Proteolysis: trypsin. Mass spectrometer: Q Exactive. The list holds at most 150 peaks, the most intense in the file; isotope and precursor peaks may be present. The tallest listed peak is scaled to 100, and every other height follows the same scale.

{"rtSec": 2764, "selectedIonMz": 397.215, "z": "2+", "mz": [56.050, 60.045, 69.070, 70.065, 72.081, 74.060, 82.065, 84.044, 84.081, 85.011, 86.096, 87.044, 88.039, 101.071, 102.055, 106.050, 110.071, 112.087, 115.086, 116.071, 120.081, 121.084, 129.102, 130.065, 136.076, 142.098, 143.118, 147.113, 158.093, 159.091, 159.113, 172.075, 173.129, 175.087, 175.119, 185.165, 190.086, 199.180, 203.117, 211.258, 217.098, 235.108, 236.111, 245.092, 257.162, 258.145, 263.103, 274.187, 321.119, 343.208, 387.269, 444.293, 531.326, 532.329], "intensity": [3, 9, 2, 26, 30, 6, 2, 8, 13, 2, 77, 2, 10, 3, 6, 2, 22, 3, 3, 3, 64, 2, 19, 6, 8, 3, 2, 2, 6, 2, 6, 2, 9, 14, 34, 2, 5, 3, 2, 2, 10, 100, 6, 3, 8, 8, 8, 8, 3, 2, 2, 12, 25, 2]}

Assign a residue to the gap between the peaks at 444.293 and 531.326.
The spacing of 87.033 matches serine (S), whose residue mass is 87.032.

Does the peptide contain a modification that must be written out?
None.

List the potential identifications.
1) DFSGIVR [95%]

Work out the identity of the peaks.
{"60.045": "immonium S", "72.081": "immonium V", "86.096": "immonium L/I", "88.039": "a1", "112.087": "immonium R-NH3", "120.081": "immonium F", "121.084": "immonium F isotope", "158.093": "y1-NH3", "175.119": "y1", "235.108": "a2", "236.111": "a2 isotope", "245.092": "b2-H2O", "257.162": "y2-NH3", "258.145": "int(SGI)", "263.103": "b2", "274.187": "y2", "387.269": "y3", "444.293": "y4", "531.326": "y5", "532.329": "y5 isotope"}

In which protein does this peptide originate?
Myosin-B/C (O00936), residues 1050 to 1056; number of other genes with the same peptide: 3.

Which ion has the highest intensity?
The ion a2 accounts for m/z 235.108: the first 2 residues (DF), charge 1+, minus CO.